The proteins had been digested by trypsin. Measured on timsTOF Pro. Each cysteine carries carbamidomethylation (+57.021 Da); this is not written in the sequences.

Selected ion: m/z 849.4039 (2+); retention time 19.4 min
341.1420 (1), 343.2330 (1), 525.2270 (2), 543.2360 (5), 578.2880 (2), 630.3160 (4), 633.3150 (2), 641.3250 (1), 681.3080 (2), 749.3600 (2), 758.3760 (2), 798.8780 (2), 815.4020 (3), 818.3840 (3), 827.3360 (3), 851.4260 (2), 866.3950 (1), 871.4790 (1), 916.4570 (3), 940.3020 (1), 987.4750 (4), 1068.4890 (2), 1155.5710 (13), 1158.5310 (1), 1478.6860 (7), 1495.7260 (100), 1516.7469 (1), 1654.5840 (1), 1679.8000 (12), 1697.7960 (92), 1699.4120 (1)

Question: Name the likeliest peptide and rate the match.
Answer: TTPDQPAATGQPLTHY
Reliability: firm, 99%

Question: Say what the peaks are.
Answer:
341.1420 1 internal PDQ
343.2330 1 ?
525.2270 2 b5-H2O
543.2360 5 b5
578.2880 2 y11^2+
630.3160 4 y5
633.3150 2 y12-H2O^2+
641.3250 1 ?
681.3080 2 ?
749.3600 2 ?
758.3760 2 y6
798.8780 2 y15^2+
815.4020 3 y7
818.3840 3 ?
827.3360 3 ?
851.4260 2 ?
866.3950 1 b9-NH3
871.4790 1 ?
916.4570 3 y8
940.3020 1 ?
987.4750 4 y9
1068.4890 2 b11
1155.5710 13 y11
1158.5310 1 ?
1478.6860 7 y14-NH3
1495.7260 100 y14
1516.7469 1 b15
1654.5840 1 ?
1679.8000 12 ?
1697.7960 92 precursor
1699.4120 1 ?

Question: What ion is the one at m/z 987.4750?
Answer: m/z 987.4750: y9, the last 9 residues (ATGQPLTHY), charge 1+.

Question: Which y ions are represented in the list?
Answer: y5, y6, y7, y8, y9, y11, y14 and y15.